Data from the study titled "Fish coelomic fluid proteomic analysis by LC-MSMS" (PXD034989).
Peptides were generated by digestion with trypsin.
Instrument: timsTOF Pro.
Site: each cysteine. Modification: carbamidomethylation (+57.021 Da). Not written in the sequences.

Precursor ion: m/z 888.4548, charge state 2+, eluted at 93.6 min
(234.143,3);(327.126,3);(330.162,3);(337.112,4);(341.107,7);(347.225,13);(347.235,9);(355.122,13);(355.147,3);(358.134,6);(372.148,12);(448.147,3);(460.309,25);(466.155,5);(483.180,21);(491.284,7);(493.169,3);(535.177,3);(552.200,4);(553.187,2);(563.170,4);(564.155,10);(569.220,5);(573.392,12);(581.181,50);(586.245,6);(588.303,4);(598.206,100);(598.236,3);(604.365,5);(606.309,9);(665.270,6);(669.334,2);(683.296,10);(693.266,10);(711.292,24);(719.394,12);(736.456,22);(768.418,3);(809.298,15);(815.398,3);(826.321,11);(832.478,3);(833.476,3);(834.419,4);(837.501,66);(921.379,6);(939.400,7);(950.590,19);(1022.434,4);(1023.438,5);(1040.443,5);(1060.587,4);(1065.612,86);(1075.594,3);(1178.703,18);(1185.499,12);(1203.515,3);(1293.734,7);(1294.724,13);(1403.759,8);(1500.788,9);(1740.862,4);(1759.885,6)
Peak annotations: y2 +SK at 234.143 | y3 +L at 347.225 | y4 +I at 460.309 | y5 +L at 573.392 | y6 +Y at 736.456 | y7 +T at 837.501 | y8 +I at 950.590 | y9 +D at 1065.612 | y10 +I at 1178.703 | y11 +D at 1293.734 | y13++ +NQ at 768.418 | b3 +[-17.0265]-QEN at 355.122 | b4 +Q at 483.180 | b5 +D at 598.206 | b6 +I at 711.292 | b7 +D at 826.321 | b8 +I at 939.400 | b9 +T at 1040.443 | b10 +Y at 1203.515 | y12-H2O at 1403.759 | b3-H2O at 337.112 | b4-NH3 at 466.155 | b5-NH3 at 581.181 | b7-NH3 at 809.298 | b8-H2O at 921.379 | b9-H2O at 1022.434 | b9-NH3 at 1023.438 | b10-H2O at 1185.499 | a3 at 327.126 | a6 at 683.296 | internal DIT at 330.162 | internal NQD at 358.134 | internal ENQ at 372.148 | internal ITYL at 491.284
Best candidate: [-17.0265]-QENQDIDITYLILSK
Conf.: 0.99
Competing matches: nothing close
Elemental formula: C79H126N18O28 | Matched intensity: 79% | From protein: Complement C3-like (LOC116042833, A0A8C9X1I5) | Observed mass: 1774.895 Da | Residues whose order the peaks leave open: Q1-E2, S14-K15